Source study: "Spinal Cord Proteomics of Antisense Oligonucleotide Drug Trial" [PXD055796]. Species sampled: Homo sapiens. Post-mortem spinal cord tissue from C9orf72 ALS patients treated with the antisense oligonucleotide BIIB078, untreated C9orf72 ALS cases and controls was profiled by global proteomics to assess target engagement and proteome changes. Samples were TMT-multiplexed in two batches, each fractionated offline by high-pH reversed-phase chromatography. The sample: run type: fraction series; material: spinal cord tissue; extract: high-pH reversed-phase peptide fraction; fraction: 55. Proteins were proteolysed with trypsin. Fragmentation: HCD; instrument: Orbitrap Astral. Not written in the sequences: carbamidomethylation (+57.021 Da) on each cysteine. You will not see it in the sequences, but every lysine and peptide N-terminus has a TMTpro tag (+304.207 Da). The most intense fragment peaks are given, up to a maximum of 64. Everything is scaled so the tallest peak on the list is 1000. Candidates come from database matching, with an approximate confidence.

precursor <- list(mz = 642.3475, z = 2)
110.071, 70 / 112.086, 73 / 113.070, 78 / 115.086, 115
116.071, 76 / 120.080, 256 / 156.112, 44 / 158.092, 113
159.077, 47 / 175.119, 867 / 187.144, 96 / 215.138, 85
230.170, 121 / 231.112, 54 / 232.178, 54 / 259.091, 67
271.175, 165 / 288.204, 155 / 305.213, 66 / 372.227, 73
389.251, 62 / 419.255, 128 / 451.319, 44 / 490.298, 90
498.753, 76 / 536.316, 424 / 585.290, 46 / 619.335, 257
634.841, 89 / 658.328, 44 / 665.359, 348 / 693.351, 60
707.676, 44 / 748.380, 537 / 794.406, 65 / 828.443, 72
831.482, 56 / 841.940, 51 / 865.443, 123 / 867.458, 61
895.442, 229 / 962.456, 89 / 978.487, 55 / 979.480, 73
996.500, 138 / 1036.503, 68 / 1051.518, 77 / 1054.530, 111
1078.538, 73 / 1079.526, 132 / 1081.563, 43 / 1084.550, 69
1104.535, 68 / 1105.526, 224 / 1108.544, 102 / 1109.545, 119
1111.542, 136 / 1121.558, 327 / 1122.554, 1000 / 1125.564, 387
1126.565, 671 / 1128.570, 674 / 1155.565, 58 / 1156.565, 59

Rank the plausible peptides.
#1 NAEEFTLR [99%]

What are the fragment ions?
mz,ion
112.086,imm R-NH3
120.080,imm F
158.092,y1-NH3
175.119,y1
187.144,int(TL-CO)
215.138,int(TL)
259.091,int(EE)
271.175,y2-NH3
288.204,y2
305.213,tag ion
372.227,y3-NH3
389.251,y3
419.255,b1
490.298,b2
536.316,y4
619.335,b3
665.359,y5
748.380,b4
794.406,y6
865.443,y7
867.458,a5
895.442,b5
978.487,b6-H2O
979.480,b6-NH3
996.500,b6

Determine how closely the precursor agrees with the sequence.
The expected m/z is 642.3494, making the error -2.9 ppm.